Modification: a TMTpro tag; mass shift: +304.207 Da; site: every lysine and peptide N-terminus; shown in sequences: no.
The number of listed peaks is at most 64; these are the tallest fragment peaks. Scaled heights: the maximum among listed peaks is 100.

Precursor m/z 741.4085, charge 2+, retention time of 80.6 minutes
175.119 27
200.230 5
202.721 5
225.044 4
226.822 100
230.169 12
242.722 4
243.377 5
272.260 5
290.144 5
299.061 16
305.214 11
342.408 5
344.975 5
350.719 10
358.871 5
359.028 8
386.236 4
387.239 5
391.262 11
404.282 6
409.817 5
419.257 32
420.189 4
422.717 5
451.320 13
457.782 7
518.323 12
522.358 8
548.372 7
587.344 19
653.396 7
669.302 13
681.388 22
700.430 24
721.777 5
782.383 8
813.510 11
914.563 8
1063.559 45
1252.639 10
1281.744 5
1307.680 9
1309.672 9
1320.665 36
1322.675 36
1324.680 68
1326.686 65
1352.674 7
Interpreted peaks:
- y1 +R, 175.119
- y2 +D, 290.144
- y5 +TMF, 669.302
- y6 +I, 782.383
- y9 +PAL, 1063.559
- b1 +N, 419.257
- b3 +PA, 587.344
- b4 +L, 700.430
- b5 +I, 813.510
- b6 +T, 914.563
- b9 +MFD, 1307.680
- y3-17, 420.189
- a1, 391.262
- intact tag, 305.214
Sequence: NPALITMFDR (99%)
PTMs: only the fixed ones | Molecular formula: C60[13C]7H109N15[15N]2O18S | Calculated monoisotopic mass: 1480.8033 Da | Precursor mass error: -0.6 ppm | Intensity explained: 30% | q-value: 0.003 | Order not fixed by the main ion series: P2-A3, M7-F8

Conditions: The proteins were cleaved with trypsin. Data acquired on Orbitrap Fusion Lumos.